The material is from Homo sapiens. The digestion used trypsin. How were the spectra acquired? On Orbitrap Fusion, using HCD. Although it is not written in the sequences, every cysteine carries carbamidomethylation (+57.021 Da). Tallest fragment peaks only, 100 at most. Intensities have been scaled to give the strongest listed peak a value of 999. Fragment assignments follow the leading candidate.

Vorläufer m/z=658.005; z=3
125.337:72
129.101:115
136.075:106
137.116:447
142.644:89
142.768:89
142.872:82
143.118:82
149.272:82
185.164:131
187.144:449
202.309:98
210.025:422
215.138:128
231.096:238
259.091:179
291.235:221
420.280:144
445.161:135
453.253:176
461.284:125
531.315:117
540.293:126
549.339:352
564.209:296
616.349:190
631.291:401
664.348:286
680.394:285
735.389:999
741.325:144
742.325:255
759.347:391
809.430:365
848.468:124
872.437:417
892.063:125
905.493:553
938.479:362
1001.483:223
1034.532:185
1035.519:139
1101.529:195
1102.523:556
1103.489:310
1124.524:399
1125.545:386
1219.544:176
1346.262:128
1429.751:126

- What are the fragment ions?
    291.235 y_2
  420.280 y_3
  664.348 y_5
  735.389 y_6
  848.468 y_7
  905.493 y_8
  453.253 y_8²⁺
  1034.532 y_9
  549.339 b_5
  680.394 b_6
  809.430 b_7
  938.479 b_8
  1124.524 b_10
  137.116 y_1-H2O
  531.315 y_4-H2O
  461.284 b_4-NH3

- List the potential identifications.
  K(+8.01)LEVAMEEEGLADEEK(+8.01)K(+8.01)
Estimated confidence: firm
Also possible: none found

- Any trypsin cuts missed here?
  No missed sites.